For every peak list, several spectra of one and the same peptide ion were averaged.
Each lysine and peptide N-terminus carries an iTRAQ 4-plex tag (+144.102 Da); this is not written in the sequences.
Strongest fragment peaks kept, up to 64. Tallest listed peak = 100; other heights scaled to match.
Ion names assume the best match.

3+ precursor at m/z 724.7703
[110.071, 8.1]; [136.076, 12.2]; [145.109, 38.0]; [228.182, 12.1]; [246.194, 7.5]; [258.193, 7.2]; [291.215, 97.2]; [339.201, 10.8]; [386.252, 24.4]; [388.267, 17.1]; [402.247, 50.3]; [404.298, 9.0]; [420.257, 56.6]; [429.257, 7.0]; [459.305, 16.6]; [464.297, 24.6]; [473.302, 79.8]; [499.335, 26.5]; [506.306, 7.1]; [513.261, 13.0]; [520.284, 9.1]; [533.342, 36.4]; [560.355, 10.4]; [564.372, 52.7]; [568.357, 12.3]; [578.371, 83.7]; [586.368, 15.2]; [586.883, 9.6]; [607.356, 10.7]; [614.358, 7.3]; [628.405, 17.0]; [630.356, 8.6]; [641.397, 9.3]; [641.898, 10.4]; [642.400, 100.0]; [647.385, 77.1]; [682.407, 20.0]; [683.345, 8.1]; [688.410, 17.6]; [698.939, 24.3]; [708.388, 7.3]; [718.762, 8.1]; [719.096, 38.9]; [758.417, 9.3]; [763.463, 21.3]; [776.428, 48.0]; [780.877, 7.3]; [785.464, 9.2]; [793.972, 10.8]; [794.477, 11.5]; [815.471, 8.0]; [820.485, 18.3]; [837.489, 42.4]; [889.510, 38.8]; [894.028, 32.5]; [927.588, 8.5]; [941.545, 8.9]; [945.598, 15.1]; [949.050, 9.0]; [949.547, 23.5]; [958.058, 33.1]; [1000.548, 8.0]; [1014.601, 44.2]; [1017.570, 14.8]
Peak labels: 145.109 intact tag; 258.193 b1; 291.215 y1; 339.201 int PIQ; 386.252 b2; 402.247 y2-H2O; 420.257 y2; 464.297 b6-H2O(2+); 473.302 b6(2+); 499.335 b3; 533.342 y3; 560.355 int LSSK; 568.357 b4-H2O; 578.371 b8(2+); 586.368 b4; 614.358 y9(2+); 630.356 y4-NH3; 642.400 b9(2+); 647.385 y4; 698.939 b10(2+); 718.762 precursor-H2O(3+); 719.096 precursor-NH3(3+); 758.417 y5-H2O; 763.463 b11(2+); 776.428 y5; 785.464 y11-NH3(2+); 793.972 y11(2+); 794.477 y11(2+) iso1; 820.485 b12(2+); 837.489 y12(2+); 889.510 y6; 894.028 y13(2+); 927.588 b6-H2O; 941.545 b14(2+); 945.598 b6; 949.050 y14-H2O(2+); 949.547 y14-NH3(2+); 958.058 y14(2+); 1000.548 y7-NH3; 1017.570 y7
Potential peptides:
1. IQLSSKPIQLENIEK [confident]
Calculated mass: 2171.2891 Da

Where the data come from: The sample comes from Plasmodium falciparum. Peptides were fragmented with HCD.